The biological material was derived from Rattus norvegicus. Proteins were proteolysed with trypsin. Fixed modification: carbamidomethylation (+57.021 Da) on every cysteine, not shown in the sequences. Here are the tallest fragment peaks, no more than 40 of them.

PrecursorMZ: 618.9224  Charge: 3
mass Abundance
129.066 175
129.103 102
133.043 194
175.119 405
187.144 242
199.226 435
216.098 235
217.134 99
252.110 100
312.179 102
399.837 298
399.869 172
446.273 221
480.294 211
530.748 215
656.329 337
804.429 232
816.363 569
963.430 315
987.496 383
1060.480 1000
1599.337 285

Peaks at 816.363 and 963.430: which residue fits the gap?
Here the gap is 147.067, a match for phenylalanine (F) with its residue mass of 147.068.

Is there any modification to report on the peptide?
No modification to report.

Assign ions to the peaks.
175.119: y1; 312.179: y2; 656.329: y5; 816.363: y6; 963.430: y7; 1060.480: y8; 530.748: y8++; 216.098: b2; 133.043: immonium C(cam)

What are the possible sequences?
* TNCCSATPFCNMVHR (prob. 0.99)

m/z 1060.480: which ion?
The peak at m/z 1060.480 is assigned to y8, which represents the last 8 residues (PFCNMVHR), charge 1+.

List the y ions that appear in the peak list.
y1, y2, y5, y6, y7 and y8.